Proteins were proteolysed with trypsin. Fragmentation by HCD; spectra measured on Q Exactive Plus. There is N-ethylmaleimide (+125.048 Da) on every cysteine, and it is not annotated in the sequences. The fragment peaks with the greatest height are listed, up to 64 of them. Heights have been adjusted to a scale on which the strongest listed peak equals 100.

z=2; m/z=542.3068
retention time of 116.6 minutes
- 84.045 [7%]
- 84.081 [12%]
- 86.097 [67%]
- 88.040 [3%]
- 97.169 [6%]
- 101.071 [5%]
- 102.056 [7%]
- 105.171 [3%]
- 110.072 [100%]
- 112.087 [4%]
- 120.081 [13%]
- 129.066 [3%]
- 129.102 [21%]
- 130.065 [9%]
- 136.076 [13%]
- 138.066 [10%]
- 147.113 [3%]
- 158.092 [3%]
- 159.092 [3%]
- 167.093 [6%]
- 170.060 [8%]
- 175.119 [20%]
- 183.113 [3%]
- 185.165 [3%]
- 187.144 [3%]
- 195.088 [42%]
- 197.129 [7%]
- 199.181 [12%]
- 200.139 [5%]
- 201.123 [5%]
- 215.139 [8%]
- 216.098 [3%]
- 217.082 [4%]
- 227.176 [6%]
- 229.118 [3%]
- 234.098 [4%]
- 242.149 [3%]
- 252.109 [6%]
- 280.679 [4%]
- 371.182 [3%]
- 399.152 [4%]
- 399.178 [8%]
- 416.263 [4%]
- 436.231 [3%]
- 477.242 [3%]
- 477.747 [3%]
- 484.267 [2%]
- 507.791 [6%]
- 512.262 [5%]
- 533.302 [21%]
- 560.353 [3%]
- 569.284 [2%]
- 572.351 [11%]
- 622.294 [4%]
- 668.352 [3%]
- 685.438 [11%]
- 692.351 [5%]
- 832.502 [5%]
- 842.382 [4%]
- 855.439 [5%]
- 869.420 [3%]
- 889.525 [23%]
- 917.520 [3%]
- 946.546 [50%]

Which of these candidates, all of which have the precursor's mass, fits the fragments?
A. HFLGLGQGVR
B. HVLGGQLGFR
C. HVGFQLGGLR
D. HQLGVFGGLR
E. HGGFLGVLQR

E - HGGFLGVLQR.

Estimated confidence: 99%
Assignments:
- 84.05: Q-NH3 immonium
- 86.10: L/I immonium
- 101.07: Q immonium
- 110.07: H immonium
- 112.09: R-NH3 immonium
- 120.08: F immonium
- 158.09: y1-NH3
- 167.09: a2
- 175.12: y1
- 195.09: b2
- 234.10: b3-H2O
- 242.15: internal LQ
- 252.11: b3
- 371.18: a4
- 399.18: b4
- 416.26: y3
- 484.27: a5
- 512.26: b5
- 533.30: parent-H2O²⁺
- 569.28: b6
- 572.35: y5
- 668.35: b7
- 685.44: y6
- 832.50: y7
- 889.53: y8
- 946.55: y9